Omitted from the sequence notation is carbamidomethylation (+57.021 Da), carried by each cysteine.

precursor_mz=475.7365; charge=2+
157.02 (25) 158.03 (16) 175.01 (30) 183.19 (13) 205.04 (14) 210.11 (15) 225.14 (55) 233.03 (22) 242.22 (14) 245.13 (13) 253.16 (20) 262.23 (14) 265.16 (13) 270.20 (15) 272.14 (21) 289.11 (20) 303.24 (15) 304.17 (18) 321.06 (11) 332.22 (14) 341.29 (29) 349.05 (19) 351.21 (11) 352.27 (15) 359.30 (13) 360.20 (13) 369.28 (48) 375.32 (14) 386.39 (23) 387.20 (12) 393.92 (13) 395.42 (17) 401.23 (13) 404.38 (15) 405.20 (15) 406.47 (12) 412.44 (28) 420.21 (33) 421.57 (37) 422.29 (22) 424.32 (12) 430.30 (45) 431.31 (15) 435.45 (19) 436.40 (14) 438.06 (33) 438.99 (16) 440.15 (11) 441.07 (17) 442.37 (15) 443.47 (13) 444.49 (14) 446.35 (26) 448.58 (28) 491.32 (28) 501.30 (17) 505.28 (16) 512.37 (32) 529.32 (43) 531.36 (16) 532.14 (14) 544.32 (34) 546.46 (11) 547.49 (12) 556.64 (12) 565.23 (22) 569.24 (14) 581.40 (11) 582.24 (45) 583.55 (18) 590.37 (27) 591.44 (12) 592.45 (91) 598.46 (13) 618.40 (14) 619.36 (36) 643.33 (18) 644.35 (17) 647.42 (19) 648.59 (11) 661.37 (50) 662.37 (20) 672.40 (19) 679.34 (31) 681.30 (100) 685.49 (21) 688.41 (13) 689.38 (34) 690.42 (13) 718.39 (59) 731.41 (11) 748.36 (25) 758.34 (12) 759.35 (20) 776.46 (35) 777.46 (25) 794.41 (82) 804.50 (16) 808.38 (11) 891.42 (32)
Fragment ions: y2+ (262.23) | y3+ (422.29) | y4+ (582.24) | y5+ (681.30) | y6+ (794.41) | b2+ (270.20) | b3+ (369.28) | b4+ (529.32) | b5+ (689.38) | b6+ (776.46) | y2-NH3+ (245.13) | y4-NH3+ (565.23) | b2-NH3+ (253.16) | b3-H2O+ (351.21) | b3-NH3+ (352.27) | b6-H2O+ (758.34) | b6-NH3+ (759.35) | a2+ (242.22) | a3+ (341.29) | b5+ isotope (690.42)
Possible sequences:
1) RLVCCSR | confident, 99%
Mods: only the fixed ones; Intensity explained: 26%; Measured neutral mass: 949.458 Da

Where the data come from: Species listed for the study: Mus musculus and Rattus norvegicus. The peptides result from digestion with trypsin. MS2 resolution: low (0.5 m/z tolerance).